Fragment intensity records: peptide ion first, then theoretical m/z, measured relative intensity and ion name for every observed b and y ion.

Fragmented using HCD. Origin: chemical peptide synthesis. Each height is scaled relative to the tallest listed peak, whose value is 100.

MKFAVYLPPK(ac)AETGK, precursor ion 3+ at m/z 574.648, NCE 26
147.11/1 y1+,
386.71/5 y7++,
427.24/3 b7++,
435.24/100 y8++,
491.78/2 y9++,
505.26/3 y5+,
577.32/4 b5+,
609.34/2 b10++,
675.37/2 y6+,
740.38/21 b6+,
772.42/22 y7+,
853.46/23 b7+,
869.47/49 y8+

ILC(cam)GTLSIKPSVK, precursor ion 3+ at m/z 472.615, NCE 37
147.11/30 y1+,
227.18/14 b2+,
246.18/12 y2+,
333.21/9 y3+,
379.74/5 y7++,
430.27/100 y4+,
436.28/3 y8++,
486.81/3 y9++,
515.32/5 y10++,
558.36/29 y5+,
595.33/10 y11++,
651.88/1 y12++,
671.45/14 y6+,
758.48/46 y7+,
871.56/18 y8+,
972.61/8 y9+,
1029.63/15 y10+,
1189.66/2 y11+

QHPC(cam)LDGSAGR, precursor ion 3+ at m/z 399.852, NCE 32
152.09/2 y3++,
175.12/26 y1+,
195.61/5 y4++,
232.14/40 y2+,
262.11/4 b4++,
266.12/26 b2+,
303.18/68 y3+,
363.18/13 b3+,
390.21/29 y4+,
447.23/100 y5+,
523.21/26 b4+,
562.26/56 y6+,
636.29/4 b5+,
675.34/6 y7+,
835.37/3 y8+